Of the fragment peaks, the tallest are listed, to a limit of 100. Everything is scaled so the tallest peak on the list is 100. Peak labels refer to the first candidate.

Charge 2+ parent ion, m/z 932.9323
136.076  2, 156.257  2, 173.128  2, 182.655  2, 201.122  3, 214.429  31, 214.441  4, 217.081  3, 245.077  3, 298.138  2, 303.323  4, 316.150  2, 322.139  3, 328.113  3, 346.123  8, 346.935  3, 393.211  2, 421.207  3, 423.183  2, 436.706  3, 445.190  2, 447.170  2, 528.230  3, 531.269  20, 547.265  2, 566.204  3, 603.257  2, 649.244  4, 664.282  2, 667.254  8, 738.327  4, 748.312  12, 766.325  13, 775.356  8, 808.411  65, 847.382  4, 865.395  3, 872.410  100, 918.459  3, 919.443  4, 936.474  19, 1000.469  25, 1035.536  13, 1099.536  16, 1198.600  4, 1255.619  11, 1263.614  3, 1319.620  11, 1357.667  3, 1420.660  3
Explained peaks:
ion	m/z
y4	531.269
y6	775.356
y7	872.410
y8	1000.469
y9	1099.536
y11	1319.620
y12	1420.660
b2	201.122
b3	316.150
b4	445.190
b6	603.257
b7	766.325
b8	865.395
y7-CH4SO	808.411
y8-CH4SO	936.474
y9-CH4SO	1035.536
y10-CH4SO	1198.600
y11-CH4SO	1255.619
b3-H2O	298.138
b5-H2O	528.230
b7-H2O	748.312
b8-H2O	847.382
a2	173.128
a7	738.327
int(TD)	217.081
int(DE)	245.077
int(TGY)	322.139
int(TDE-H2O)	328.113
int(TDE)	346.123
int(TGYV)	421.207
int(TDET)	447.170
immonium Y	136.076
Best hit: VTDETGYVQPPM[Oxidation]PQMR
Estimated confidence: 0.60
Alternatives: VTDETGYVQPPMPQM[Oxidation]R (prob. 0.35)
Neutral mass: 1863.850 Da

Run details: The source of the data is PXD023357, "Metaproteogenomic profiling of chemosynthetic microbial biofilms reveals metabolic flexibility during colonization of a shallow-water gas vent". Experimental condition: organism: microbial mat metagenome (Epsilon- and Gammaproteobacteria); material: filamentous microbial biofilm; setting: shallow-water marine gas vent, about 3 m depth; extract: total protein, Laemmli buffer and urea, in-gel trypsin digest; method: label-free nanoLC-MS/MS, C18, Q Exactive HF, data-dependent acquisition. The protease used was trypsin.